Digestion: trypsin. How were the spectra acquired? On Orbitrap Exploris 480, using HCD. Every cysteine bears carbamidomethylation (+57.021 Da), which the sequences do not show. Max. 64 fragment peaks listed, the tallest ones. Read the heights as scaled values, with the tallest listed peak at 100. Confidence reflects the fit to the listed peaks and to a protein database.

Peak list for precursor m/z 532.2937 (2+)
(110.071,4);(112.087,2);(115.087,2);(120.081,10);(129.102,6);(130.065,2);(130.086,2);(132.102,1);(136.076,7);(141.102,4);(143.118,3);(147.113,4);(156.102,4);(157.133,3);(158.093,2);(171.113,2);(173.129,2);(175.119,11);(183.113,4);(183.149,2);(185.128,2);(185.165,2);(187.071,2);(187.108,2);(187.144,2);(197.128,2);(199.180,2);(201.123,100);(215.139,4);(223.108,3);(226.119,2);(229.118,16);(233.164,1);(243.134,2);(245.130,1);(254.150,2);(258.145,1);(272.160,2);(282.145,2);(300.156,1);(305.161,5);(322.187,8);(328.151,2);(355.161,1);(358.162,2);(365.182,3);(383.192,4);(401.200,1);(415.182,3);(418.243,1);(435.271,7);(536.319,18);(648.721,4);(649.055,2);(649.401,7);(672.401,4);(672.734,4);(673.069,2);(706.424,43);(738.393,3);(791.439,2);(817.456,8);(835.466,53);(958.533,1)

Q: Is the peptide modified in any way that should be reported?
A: Modifications to report: none.

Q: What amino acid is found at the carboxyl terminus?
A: That is arginine (R).

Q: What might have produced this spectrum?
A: DIEGLTIFR (confidence 99%)

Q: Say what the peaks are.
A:
175.119 y(1)
322.187 y(2)
435.271 y(3)
536.319 y(4)
649.401 y(5)
706.424 y(6)
835.466 y(7)
229.118 b(2)
358.162 b(3)
415.182 b(4)
158.093 y(1)-NH3
305.161 y(2)-NH3
817.456 y(7)-H2O
201.123 a(2)
143.118 internal-GL-CO
171.113 internal-GL
187.071 internal-EG
187.144 internal-LT-CO
197.128 internal-LT-H2O
215.139 internal-LT
243.134 internal-IE
254.150 internal-GLT-H2O
272.160 internal-GLT
282.145 internal-IEG-H2O
300.156 internal-IEG
401.200 internal-EGLT
112.087 R-NH3 immonium
120.081 F immonium

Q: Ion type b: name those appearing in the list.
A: b2, b3 and b4.